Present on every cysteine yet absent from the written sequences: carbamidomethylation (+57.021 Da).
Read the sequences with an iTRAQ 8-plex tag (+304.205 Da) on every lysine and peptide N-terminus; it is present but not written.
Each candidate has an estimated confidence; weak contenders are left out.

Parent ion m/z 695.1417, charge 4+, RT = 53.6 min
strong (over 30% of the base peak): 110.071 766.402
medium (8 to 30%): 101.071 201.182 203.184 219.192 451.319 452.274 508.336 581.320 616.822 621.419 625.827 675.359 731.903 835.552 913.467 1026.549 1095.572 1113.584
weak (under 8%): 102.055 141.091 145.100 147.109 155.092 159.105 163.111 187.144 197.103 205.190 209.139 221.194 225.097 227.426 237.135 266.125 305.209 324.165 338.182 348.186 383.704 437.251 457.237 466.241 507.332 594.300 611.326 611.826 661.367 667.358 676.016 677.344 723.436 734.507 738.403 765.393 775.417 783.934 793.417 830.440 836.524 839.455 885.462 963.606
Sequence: FENAFLSHVISQHQTLLGK
Assignment confidence: 0.99
Elemental formula: C113[13C]14H201N33[15N]2O34
Calculated monoisotopic mass: 2776.5486 Da
Precursor mass error: -3.9 ppm
Protein match: ATP synthase subunit alpha (ATP5F1A, A0A452EN82)
Organism: Capra hircus
Observed mass: 2776.538 Da
Stretches of unproven order: N3-A4
Peak assignments: 110.071 -> immonium H, 766.402 -> b4, 508.336 -> y2, 913.467 -> b5, 625.827 -> b8++, 1113.584 -> b7, 621.419 -> y3, 675.359 -> b9++, 616.822 -> b8-H2O++, 101.071 -> immonium Q, 1095.572 -> b7-H2O, 451.319 -> y1, 1026.549 -> b6, 581.320 -> b2, 452.274 -> b1, 731.903 -> b10++, 835.552 -> y5, 830.440 -> b12-H2O++, 305.209 -> whole tag, 734.507 -> y4, 324.165 -> internal SHV, 225.097 -> internal SH, 738.403 -> a4, 266.125 -> internal QH, 437.251 -> internal LSHV, 197.103 -> internal SH-CO, 839.455 -> b12++, 775.417 -> b11++, 209.139 -> internal HV-CO, 237.135 -> internal HV, 338.182 -> internal LSH, 466.241 -> internal ISQH, 102.055 -> immonium E, 677.344 -> b3-H2O, 963.606 -> y6

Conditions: Origin (species): Capra hircus. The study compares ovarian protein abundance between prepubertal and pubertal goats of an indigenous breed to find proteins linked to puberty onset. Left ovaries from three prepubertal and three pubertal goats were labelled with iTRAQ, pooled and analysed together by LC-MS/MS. Conditions of this sample: strain: Anhui white goat; material: ovary; itraq mix: prepubertal and pubertal ovaries. The protease here was trypsin. Instrument: Q Exactive HF.